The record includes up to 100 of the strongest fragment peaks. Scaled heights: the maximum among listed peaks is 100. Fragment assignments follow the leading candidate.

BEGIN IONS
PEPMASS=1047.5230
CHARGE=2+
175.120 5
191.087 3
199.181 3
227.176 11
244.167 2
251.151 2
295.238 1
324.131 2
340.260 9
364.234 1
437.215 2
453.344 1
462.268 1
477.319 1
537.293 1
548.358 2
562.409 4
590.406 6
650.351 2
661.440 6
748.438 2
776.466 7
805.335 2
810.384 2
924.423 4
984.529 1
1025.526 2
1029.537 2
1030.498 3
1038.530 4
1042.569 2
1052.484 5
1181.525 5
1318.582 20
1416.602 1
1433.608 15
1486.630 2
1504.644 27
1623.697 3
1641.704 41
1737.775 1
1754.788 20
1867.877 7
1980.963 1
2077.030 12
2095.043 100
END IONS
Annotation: y1 = 175.12 | y4 = 462.27 | y6 = 650.35 | y7 = 810.38 | y8 = 924.42 | y9 = 1052.48 | y10 = 1181.53 | y11 = 1318.58 | y12 = 1433.61 | y13 = 1504.64 | y14 = 1641.70 | y15 = 1754.79 | y16 = 1867.88 | y17 = 1980.96 | b2 = 227.18 | b3 = 340.26 | b4 = 453.34 | b5 = 590.41 | b6 = 661.44 | b7 = 776.47 | b9 = 1042.57 | y13-H2O = 1486.63 | y14-H2O = 1623.70 | y15-NH3 = 1737.78 | a2 = 199.18 | a5 = 562.41 | precursor-H2O++ = 1038.53 | internal-LH = 251.15 | internal-HAD = 324.13 | internal-ILH = 364.23 | internal-LHAD = 437.22 | internal-LILH = 477.32
Proposed peptide: LLILHADHEQNC[+57.0215]STSTVR, 99%
Precursor error: -0.4 ppm | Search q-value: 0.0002

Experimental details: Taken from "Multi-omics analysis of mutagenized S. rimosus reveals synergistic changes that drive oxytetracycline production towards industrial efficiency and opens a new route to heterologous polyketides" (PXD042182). Organism of origin: Streptomyces rimosus subsp. rimosus. Sample details: material: cells. Protease for the digest: trypsin. Instrument of acquisition: Q Exactive HF. Note that fragments of known charge are reported as if singly charged.